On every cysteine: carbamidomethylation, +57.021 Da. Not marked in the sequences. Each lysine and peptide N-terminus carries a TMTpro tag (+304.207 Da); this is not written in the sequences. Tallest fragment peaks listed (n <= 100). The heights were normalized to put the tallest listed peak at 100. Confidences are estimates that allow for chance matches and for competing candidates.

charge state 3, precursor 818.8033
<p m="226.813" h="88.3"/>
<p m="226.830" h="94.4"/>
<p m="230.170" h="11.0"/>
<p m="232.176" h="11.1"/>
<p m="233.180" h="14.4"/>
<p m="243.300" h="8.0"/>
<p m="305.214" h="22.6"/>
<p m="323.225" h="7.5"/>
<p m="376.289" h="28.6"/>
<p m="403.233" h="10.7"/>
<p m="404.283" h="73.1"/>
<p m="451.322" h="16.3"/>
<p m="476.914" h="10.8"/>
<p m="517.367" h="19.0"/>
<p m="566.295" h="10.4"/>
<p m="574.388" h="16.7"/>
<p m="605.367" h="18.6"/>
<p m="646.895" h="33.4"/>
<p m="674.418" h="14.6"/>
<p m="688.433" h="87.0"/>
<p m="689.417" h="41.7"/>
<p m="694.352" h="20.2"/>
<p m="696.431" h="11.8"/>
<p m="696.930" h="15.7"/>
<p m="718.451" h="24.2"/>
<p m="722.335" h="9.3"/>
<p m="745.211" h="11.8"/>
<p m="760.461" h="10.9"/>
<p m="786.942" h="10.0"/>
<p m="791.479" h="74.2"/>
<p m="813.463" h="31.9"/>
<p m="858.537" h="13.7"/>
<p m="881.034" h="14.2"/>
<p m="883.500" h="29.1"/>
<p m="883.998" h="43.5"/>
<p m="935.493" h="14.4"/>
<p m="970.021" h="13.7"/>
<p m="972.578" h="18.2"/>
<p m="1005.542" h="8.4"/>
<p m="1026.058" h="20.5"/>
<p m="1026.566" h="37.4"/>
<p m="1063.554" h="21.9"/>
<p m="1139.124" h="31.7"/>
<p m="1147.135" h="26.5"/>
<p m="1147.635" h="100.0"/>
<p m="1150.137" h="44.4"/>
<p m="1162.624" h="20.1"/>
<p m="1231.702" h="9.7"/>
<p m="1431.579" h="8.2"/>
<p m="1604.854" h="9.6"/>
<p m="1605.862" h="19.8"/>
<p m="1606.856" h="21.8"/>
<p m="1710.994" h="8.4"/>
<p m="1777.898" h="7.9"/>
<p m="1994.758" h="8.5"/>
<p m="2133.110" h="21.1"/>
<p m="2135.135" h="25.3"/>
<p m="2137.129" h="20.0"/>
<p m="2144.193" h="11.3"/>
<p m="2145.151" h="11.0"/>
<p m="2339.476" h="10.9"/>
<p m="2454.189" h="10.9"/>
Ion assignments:
- whole tag, 305.214
- a1+, 376.289
- y3+, 403.233
- b1+, 404.283
- b2+, 517.367
- y4+, 566.295
- b3+, 574.388
- b7++, 646.895
- b4+, 689.417
- y5+, 694.352
- b8++, 696.431
- b8++ isotope, 696.930
- b9++, 760.461
- b11++, 881.034
- y12++, 883.500
- y12++ isotope, 883.998
- y7+, 935.493
- y15++, 1026.058
- y15++ isotope, 1026.566
- y8+, 1063.554
- y9+, 1162.624
Sequences that fit:
1. VIGDGNKVQQIQYLDR (very strong)
Molecular formula: C96[13C]14H182N26[15N]4O32
Error: -0.3 ppm
Bonds covered: 10 of 15
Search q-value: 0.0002
Protein: Alkyl hydroperoxide reductase, subunit F (ahpF, Q6MK91)
Protein positions: 419-434
Taxon: Bdellovibrio bacteriovorus
Observed mass: 2453.388 Da
Stretches of unproven order: G5-K7, Q10-I11, L14-R16

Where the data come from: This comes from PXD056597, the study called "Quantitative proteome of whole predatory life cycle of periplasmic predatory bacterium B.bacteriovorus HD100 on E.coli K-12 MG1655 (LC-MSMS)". The biological material was derived from Bdellovibrio bacteriovorus HD100. Conditions of this sample: strain: HD100 and K-12 MG1655; material: cell pellet; genotype: wild type; medium: Ca/HEPES buffer. The proteins were cleaved with trypsin. Instrument | Orbitrap Fusion Lumos.